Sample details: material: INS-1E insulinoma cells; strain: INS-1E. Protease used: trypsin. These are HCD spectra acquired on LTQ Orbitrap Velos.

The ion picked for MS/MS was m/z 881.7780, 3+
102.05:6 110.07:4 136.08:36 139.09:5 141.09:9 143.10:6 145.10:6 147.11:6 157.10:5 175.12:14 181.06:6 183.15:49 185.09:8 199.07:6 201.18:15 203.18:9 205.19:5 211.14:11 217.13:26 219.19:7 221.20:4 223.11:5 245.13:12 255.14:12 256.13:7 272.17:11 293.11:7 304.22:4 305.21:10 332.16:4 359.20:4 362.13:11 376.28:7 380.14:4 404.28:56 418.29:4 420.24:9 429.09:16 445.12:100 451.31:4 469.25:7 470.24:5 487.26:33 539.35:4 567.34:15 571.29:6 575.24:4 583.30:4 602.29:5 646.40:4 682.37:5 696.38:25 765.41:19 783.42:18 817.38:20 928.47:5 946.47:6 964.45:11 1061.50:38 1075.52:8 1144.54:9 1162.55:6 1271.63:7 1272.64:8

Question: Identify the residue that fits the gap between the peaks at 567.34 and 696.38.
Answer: Gap of 129.04 observed, consistent with residue mass 129.04 for glutamate (E).

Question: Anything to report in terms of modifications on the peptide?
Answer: Yes. Reportable: an iTRAQ 8-plex tag on the N-terminus.

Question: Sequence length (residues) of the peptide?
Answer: Residues: 20.

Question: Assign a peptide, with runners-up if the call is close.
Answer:
- (+304.21)-VYESYESPLPIPFSQDQSPR [99%]

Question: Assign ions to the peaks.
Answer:
404.28,b(1)
183.15,PL-CO internal
1061.50,y(9)
136.08,Y immonium
487.26,y(4)
217.13,PF-CO internal
696.38,b(3)
817.38,y(7)
765.41,b(4)-H2O
783.42,b(4)
567.34,b(2)
175.12,y(1)
255.14,y(2)-NH3
245.13,PF internal
964.45,y(8)
211.14,PL internal
362.13,YES-H2O internal
272.17,y(2)
305.21,cleaved tag
1144.54,b(7)-H2O
1272.64,y(11) isotope
185.09,SP internal
1075.52,b(6)
293.11,YE internal
469.25,y(4)-H2O
1271.63,y(11)
376.28,a(1)
102.05,E immonium
1162.55,b(7)
946.47,b(5)
602.29,y(5)
928.47,b(5)-H2O
157.10,SP-CO internal
470.24,y(4)-NH3
359.20,y(3)
380.14,YES internal
332.16,PFS internal
575.24,PFSQD internal
539.35,a(2)

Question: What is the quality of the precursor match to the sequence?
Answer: From the calculated m/z, 881.7796, an error of -1.9 ppm follows.

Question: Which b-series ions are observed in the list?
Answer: b1, b2, b3, b4, b5, b6 and b7.

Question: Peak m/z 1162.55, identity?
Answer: Identity of m/z 1162.55: b(7) - the first 7 residues (VYESYES), charge 1+.